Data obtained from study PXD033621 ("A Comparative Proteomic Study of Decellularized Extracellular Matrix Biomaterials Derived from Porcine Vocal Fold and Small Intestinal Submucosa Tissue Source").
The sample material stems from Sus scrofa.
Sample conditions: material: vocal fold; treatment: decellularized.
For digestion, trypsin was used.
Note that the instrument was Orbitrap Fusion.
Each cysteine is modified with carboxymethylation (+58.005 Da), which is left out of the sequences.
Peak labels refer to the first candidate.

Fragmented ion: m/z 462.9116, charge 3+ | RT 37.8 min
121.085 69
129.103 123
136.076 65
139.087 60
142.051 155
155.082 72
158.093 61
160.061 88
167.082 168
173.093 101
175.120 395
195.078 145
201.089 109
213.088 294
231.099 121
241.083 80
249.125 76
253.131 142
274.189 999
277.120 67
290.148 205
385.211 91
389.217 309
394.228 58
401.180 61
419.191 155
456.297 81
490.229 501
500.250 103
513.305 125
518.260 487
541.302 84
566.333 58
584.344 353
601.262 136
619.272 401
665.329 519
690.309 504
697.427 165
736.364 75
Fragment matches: 175.120 = y1 +R, 290.148 = y2 +D, 419.191 = y3 +E, 490.229 = y4 +A, 619.272 = y5 +E, 690.309 = y6 +A, 513.305 = b5, 584.344 = b6 +A, 697.427 = b7 +I, 158.093 = y1-NH3, 401.180 = y3-H2O, 601.262 = y5-H2O, 566.333 = b6-H2O, 173.093 = int. EA-CO, 201.089 = int. EA, 385.211 = int. LEAA
Suggested sequence: AKLEAAIAEAEDR (very high, 98%)
Mods: none
Elemental formula: C58H99N17O22
Error: -1.5 ppm
Cleavages seen: 8 of 12
Residues whose order the peaks leave open: A1-A5